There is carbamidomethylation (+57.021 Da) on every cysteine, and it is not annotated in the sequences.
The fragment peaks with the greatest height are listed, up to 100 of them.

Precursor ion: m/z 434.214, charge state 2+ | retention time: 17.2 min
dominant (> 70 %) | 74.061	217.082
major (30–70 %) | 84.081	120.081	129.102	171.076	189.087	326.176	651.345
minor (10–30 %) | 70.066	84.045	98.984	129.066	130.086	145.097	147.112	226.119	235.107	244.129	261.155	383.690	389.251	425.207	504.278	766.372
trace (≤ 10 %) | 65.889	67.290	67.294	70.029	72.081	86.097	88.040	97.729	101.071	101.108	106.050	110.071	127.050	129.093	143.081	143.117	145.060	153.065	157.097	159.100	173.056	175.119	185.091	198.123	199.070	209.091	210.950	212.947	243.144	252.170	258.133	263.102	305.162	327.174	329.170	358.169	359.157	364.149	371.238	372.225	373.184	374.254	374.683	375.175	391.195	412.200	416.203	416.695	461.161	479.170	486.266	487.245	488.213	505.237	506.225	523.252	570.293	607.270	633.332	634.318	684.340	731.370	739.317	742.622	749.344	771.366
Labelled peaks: 147.112 = y1, 261.155 = y2, 389.251 = y3, 504.278 = y4, 651.345 = y5, 326.176 = y5^2, 766.372 = y6, 383.690 = y6^2, 217.082 = b2, 364.149 = b3, 607.270 = b5, 129.102 = y1-18, 130.086 = y1-17, 243.144 = y2-18, 244.129 = y2-17, 371.238 = y3-18, 372.225 = y3-17, 486.266 = y4-18, 633.332 = y5-18, 634.318 = y5-17, 749.344 = y6-17, 374.683 = y6-18^2, 375.175 = y6-17^2, 199.070 = b2-18, 74.061 = a1, 189.087 = a2, 425.207 = prec-18^2, 235.107 = DF-28 internal, 263.102 = DF internal, 358.169 = DKN internal, 391.195 = FDK internal, 505.237 = FDKN internal, 506.225 = DFDK internal, 84.081 = immonium K-17, 88.040 = immonium D, 101.108 = immonium K, 120.081 = immonium F
Possible sequences:
  TDFDKNK - confident, 99%
PTMs: none | Molecular formula: C37H58N10O14 | Share of listed intensity explained: 73% | Cleavages seen: 6 of 6 | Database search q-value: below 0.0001 | Protein's organism: Homo sapiens

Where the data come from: The sample comes from Homo sapiens. Sample conditions: strain: M9-ENL1; material: cell lysate; extract: neutravidin pull-down with biotinylated micheliolide probe. Digestion: trypsin. Recorded with HCD fragmentation (instrument: Q Exactive Plus).